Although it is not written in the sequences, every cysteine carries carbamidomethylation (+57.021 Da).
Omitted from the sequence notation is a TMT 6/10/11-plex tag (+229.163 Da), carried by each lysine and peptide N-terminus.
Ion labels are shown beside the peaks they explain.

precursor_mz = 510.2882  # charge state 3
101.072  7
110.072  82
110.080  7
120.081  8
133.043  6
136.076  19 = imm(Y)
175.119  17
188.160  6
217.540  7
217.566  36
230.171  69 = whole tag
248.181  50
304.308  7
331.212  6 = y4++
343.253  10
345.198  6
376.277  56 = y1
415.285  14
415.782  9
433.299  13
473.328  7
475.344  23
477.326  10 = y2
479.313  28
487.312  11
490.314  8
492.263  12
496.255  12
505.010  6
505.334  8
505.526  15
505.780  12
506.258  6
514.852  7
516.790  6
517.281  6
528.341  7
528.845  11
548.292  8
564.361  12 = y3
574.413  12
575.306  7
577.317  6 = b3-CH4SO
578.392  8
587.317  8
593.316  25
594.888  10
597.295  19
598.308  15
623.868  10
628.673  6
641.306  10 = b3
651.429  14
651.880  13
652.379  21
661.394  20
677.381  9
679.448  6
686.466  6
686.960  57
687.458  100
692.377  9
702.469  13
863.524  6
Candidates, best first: {"YM[+15.9949]TLNPSTK": 0.90}
Modified residues: oxidation on M2 | Monoisotopic mass: 1527.8373 Da | Precursor error: +3.6 ppm | Bonds covered: 5 of 8 | Protein match: Tyrosine-protein kinase BAZ1B (Baz1b, A6J0E2) | Protein positions: 297-305 | Order not shown by the fragments: Y1-T3, L4-N5

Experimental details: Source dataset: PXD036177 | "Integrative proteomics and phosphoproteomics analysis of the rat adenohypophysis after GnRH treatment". The sample was sourced from Rattus norvegicus. Experimental condition: material: adenohypophysis; multiplexed conditions: negative control and GnRH (gonadorelin) treated. Protein digestion was performed with trypsin. Note that the data were acquired on Q Exactive HF with HCD fragmentation.